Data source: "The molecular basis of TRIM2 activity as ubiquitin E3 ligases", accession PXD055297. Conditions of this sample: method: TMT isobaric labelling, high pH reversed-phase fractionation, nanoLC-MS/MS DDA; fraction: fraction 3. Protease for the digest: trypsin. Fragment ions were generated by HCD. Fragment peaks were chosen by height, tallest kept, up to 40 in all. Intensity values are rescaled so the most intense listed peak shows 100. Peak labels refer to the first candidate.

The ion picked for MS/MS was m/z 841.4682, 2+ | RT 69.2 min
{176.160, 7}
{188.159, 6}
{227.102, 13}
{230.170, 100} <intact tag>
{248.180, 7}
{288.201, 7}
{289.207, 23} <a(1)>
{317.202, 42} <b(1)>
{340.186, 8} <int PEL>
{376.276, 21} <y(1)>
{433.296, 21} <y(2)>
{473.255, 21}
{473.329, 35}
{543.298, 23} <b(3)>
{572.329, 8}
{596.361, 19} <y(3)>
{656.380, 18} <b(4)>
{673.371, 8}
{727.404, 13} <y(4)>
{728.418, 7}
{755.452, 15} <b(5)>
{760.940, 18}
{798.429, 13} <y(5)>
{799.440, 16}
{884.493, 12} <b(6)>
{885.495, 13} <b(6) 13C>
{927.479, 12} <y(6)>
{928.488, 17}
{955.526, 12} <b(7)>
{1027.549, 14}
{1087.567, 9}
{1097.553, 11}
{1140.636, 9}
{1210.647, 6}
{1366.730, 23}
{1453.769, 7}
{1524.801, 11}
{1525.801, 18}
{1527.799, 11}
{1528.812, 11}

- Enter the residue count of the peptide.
  11 residues in total.

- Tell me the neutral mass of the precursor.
  The calculation (m/z − 1.00728) × 2 returns 1680.922 Da.

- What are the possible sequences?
  1. (+229.16)-SPELVEAMYGK(+229.16)	99%